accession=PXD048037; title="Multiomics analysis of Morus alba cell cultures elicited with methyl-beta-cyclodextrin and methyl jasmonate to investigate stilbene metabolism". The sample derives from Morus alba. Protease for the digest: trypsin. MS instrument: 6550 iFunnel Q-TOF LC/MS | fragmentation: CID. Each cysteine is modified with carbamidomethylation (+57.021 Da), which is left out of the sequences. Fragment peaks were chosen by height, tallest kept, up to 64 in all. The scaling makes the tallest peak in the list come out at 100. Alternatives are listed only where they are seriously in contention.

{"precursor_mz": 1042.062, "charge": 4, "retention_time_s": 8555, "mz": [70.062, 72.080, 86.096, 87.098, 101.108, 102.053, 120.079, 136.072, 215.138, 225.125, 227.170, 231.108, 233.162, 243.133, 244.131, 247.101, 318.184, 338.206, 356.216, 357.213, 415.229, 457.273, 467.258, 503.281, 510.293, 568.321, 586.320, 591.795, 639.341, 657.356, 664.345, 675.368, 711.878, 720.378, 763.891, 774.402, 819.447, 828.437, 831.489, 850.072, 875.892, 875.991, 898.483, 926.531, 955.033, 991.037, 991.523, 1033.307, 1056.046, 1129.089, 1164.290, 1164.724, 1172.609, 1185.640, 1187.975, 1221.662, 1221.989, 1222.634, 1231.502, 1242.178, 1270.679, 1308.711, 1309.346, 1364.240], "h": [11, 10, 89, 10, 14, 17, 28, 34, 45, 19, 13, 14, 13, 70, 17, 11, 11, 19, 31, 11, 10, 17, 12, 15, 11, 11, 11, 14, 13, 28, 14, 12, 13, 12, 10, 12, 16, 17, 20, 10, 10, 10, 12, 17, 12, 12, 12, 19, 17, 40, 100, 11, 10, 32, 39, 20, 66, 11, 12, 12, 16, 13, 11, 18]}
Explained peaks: -
What it could be: no confident match